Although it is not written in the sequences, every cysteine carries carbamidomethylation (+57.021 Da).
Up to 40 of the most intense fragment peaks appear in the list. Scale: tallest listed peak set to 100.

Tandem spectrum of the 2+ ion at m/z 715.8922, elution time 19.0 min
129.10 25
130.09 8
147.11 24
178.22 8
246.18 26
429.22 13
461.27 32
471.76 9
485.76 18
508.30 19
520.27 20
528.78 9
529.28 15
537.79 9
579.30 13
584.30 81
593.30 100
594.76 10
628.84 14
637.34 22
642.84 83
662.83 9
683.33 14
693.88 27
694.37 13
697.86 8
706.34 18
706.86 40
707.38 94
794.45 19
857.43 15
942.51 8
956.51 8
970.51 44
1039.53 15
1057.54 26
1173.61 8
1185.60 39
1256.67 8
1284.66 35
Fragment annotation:
y1-H2O	129.10
y1-NH3	130.09
y1	147.11
y2	246.18
b7++	429.22
y4	461.27
b8++	485.76
b4	508.30
b9-H2O++	520.27
b9++	529.28
b10-H2O++	584.30
b10++	593.30
b5	637.34
b11++	642.84
b6	694.37
parent-NH3++	707.38
y7	794.45
b7	857.43
a8	942.51
b8	970.51
b9-H2O	1039.53
b9	1057.54
y10	1173.61
b10	1185.60
a11	1256.67
b11	1284.66
Leading candidate: TRIHEGYISQVK (99%)
Modifications: none | Molecular formula: C63H103N19O19 | Calculated mass: 1429.7678 Da | Precursor error: +1.5 ppm | Neutral mass: 1429.770 Da

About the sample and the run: Recorded for this sample: run type: standard. These are HCD spectra. Origin: chemical peptide synthesis.